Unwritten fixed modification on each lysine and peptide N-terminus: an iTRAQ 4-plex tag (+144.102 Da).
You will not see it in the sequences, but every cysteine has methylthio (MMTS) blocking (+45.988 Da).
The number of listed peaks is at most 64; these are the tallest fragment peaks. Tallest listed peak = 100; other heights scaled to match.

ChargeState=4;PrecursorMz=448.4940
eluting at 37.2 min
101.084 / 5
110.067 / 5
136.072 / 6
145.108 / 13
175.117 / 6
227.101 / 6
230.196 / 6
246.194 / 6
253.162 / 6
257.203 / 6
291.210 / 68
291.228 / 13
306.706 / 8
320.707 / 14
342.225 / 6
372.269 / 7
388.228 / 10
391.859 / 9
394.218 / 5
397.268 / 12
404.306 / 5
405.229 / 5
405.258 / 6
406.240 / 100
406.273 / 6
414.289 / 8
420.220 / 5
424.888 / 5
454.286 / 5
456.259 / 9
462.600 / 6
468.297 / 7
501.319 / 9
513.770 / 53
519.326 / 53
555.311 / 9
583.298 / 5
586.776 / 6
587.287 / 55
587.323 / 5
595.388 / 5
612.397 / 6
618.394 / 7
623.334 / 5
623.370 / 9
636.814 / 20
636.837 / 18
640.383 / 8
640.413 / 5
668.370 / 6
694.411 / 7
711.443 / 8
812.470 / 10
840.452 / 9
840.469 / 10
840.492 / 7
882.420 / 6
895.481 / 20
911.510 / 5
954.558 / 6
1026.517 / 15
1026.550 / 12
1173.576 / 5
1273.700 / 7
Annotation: y(1) +K = 291.21, y(2) +D = 406.24, y(3) +L = 519.33, y(4) +V = 618.39, b(2) +IR = 414.29, b(4) +PE = 640.38, b(6) +AE = 840.47, b(7) +A = 911.51, b(7)^2 = 456.26, b(8) +D = 1026.55, b(8)^2 = 513.77, b(9) +M(ox) = 1173.58, b(9)^2 = 587.29, b(10)^2 +V = 636.81, y(2)-H2O = 388.23, y(3)-H2O = 501.32, b(2)-NH3 = 397.27, b(4)-NH3 = 623.37, b(5)-NH3 = 694.41, a(1) = 230.20, a(4) = 612.40, a(6) = 812.47, int(PE) = 227.10, whole tag = 145.11
Likeliest peptide: IRPEAEADM(ox)VLDK
How sure: 99%
Chemical formula: C71[13C]6H131N19[15N]2O25S
Theoretical neutral mass: 1789.9488 Da
Cleavages seen: 9 of 12
Order not fixed by the main ion series: I1-R2, P3-E4, A5-E6

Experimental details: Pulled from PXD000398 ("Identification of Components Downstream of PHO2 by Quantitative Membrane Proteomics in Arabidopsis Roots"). The sample material stems from Arabidopsis thaliana. Recorded for this sample: material: root; fraction: SCX fraction 48. Proteins were digested with trypsin. Data were collected on TripleTOF 5600.